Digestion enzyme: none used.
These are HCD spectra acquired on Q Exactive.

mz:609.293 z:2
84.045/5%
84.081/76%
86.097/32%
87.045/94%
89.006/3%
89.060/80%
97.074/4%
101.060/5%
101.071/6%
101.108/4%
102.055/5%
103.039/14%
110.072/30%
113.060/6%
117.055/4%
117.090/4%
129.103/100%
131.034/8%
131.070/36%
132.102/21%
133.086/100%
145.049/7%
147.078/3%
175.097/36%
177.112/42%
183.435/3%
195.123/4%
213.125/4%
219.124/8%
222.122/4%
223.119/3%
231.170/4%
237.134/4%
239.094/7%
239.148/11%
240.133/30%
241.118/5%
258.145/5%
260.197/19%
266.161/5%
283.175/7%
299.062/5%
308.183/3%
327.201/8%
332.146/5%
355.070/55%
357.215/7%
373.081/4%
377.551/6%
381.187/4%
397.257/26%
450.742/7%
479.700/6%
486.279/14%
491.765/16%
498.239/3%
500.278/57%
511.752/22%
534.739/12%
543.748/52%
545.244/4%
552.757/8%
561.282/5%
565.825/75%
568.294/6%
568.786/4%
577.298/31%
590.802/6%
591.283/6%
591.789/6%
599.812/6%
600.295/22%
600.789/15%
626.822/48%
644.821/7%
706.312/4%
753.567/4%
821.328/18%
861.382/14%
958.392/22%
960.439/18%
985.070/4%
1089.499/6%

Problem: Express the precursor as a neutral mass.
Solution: By the relation M = (m/z − 1.00728) × 2, M is 1216.571 Da.

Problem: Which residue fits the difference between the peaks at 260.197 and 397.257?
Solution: Observed 137.060, residue mass 137.059, matched to histidine (H).

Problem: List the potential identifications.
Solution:
#1 KEVSM[Oxidation]DDHKL: 0.99

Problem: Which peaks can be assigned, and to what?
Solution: 84.081 (imm(K-17)), 543.748 (b9^2+), 86.097 (imm(L/I)), 577.298 (parent-64^2+), 110.072 (imm(H)), 240.133 (b2-18), 397.257 (y3), 600.295 (parent-18^2+), 958.392 (b8), 132.102 (y1), 260.197 (y2), 821.328 (b7), 960.439 (y8), 600.789 (parent-17^2+), 861.382 (y7), 534.739 (b9-18^2+), 357.215 (b3), 1089.499 (y9), 591.283 (b5), 479.700 (b8^2+), 258.145 (b2), 241.118 (b2-17), 84.045 (imm(E-18)), 102.055 (imm(E)), 381.187 (int. DHK), 545.244 (y9^2+), 706.312 (b6), 101.108 (a1)

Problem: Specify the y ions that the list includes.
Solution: y1, y2, y3, y7, y8 and y9.